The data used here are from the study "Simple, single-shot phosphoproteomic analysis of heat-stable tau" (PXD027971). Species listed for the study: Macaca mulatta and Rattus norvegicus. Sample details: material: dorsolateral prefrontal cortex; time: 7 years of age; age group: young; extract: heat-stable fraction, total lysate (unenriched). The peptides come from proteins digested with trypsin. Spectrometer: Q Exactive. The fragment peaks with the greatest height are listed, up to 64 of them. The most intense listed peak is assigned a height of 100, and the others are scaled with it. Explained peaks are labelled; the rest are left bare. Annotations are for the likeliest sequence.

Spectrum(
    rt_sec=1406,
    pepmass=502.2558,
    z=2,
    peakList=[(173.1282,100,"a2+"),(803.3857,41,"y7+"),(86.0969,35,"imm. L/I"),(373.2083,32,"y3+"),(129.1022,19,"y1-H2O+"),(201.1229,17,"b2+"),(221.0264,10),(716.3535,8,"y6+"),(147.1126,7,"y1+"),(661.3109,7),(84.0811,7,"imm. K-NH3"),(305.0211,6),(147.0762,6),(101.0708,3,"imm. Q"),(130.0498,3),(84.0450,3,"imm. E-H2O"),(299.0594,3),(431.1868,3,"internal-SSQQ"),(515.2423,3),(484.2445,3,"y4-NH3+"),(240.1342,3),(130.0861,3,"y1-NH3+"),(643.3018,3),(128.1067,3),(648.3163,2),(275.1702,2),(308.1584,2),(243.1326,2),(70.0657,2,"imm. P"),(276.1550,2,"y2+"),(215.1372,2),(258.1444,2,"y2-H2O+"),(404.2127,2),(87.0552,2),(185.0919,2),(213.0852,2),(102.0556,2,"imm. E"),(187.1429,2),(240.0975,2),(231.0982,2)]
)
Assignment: SISSQQPEK [0.99]
Mods: none
Formula: C41H70N12O17
Mass error: -1.1 ppm
Intensity explained: 81%
Bond coverage: 5 of 8
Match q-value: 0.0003
Observed mass: 1002.497 Da
Residues whose order the peaks leave open: S1-I2, S4-Q6